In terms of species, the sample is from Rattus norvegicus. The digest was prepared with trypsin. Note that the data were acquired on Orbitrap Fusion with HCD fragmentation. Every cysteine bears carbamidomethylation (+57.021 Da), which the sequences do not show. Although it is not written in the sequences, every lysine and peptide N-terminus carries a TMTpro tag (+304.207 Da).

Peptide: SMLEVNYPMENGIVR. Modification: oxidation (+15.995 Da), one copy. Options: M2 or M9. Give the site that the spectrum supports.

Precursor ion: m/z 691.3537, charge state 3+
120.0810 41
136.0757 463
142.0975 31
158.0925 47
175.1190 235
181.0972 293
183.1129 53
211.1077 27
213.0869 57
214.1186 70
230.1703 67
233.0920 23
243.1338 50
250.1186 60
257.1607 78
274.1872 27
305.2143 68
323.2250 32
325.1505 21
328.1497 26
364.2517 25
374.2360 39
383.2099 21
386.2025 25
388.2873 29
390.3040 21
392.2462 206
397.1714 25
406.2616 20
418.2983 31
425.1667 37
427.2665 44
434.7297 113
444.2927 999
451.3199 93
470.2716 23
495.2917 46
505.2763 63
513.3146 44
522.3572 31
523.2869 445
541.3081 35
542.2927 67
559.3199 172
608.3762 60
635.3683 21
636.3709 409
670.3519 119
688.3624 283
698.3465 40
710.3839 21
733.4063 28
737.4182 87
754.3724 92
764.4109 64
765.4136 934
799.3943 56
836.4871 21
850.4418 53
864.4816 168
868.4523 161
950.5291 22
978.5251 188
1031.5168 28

Ion(s) b2 at 523.2869, b3 at 636.3709 and b4 at 765.4136: match for M9, no match for M2. The modification is assigned to M9: SMLEVNYPM[Oxidation]ENGIVR.

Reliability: 0.99
Marked peaks:
| m/z | ion |
|---|---|
| 444.2927 | y4 |
| 765.4136 | b4 |
| 136.0757 | immonium Y |
| 523.2869 | b2 |
| 636.3709 | b3 |
| 175.1190 | y1 |
| 392.2462 | b1 |
| 978.5251 | b6 |
| 864.4816 | b5 |
| 670.3519 | y6-NH3 |
| 737.4182 | a4 |
| 257.1607 | y2-NH3 |
| 214.1186 | int(VN) |
| 305.2143 | cleaved tag |
| 505.2763 | b2-H2O |
| 608.3762 | a3 |
| 243.1338 | int(LE) |
| 158.0925 | y1-NH3 |
| 495.2917 | a2 |
| 427.2665 | y4-NH3 |
| 541.3081 | y5-NH3 |
| 274.1872 | y2 |
| 364.2517 | a1 |
| 950.5291 | a6 |
| 836.4871 | a5 |